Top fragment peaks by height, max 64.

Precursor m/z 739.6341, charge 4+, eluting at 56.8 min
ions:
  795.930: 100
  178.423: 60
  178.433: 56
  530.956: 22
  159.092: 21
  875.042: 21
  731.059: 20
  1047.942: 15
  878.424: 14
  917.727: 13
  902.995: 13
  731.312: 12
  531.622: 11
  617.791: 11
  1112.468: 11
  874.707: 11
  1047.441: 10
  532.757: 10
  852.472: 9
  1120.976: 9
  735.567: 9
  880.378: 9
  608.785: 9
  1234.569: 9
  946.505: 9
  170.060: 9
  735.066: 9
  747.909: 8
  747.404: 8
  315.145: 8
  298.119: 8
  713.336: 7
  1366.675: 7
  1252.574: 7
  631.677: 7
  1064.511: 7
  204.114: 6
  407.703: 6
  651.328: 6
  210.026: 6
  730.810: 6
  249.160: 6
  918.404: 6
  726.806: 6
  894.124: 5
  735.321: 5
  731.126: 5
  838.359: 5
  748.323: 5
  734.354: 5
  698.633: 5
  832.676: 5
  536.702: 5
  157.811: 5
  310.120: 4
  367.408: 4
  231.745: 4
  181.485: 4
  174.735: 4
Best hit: YLDKTEQWSTLPPETKDHAVDLIQK
Estimated probability: 0.90
Elemental formula: C133H207N33O43 | Theoretical neutral mass: 2954.5026 Da | Precursor neutral mass: 2954.507 Da | Order taken from the database: Y1-Q7, P13-K25
Peak identities:
747.404 → y13^2
795.930 → y14^2
530.956 → y14^3
852.472 → y15^2
902.995 → y16^2
946.505 → y17^2
878.424 → b7
1064.511 → b8
532.757 → b8^2
1234.569 → b10-H2O
617.791 → b10-H2O^2
249.160 → a2
159.092 → immonium W
747.909 → y13^2 isotope

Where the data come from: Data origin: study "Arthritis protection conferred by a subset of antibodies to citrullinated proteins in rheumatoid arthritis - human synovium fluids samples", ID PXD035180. The sample was taken from Homo sapiens. Recorded for this sample: material: synovial fluid, immunoprecipitated; clinical group: rheumatoid arthritis. Digestion was done with trypsin. Recorded with HCD fragmentation (instrument: Orbitrap Fusion Lumos).